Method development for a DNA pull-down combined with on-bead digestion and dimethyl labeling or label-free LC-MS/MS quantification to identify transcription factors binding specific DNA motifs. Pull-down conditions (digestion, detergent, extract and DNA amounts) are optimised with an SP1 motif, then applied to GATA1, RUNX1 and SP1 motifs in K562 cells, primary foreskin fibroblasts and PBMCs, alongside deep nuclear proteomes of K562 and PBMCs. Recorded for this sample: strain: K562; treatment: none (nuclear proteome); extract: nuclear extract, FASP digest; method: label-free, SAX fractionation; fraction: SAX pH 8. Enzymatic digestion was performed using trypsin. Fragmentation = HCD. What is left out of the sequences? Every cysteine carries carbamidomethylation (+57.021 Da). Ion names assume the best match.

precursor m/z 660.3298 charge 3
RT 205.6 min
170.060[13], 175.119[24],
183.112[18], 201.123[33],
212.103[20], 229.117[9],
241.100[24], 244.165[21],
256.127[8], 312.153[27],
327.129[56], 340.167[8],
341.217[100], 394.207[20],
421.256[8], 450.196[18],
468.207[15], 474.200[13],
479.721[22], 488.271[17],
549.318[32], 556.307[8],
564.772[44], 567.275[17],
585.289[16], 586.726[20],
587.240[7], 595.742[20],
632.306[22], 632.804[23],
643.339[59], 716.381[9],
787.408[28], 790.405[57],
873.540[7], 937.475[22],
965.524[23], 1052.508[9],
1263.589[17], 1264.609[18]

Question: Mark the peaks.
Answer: a2 at 201.12, internal PN at 212.10, b2 at 229.12, y2 at 244.17, b3-H2O at 312.15, internal PND at 327.13, y3 at 341.22, internal FSTN at 450.20, internal PNDF at 474.20, y5 at 556.31, b6-H2O at 585.29, y11++ at 632.31, y11++ isotope at 632.80, y6 at 643.34, b7 at 716.38, y7 at 790.41, y8 at 937.48, y9 at 1052.51, y11 at 1263.59

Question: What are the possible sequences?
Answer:
1. EVTSSVLPNDFFSTNPPK, probability 0.99

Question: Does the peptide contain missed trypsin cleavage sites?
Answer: None were missed.

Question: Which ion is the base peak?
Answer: The m/z 341.217 peak is y3, meaning the last 3 residues (PPK), charge 1+.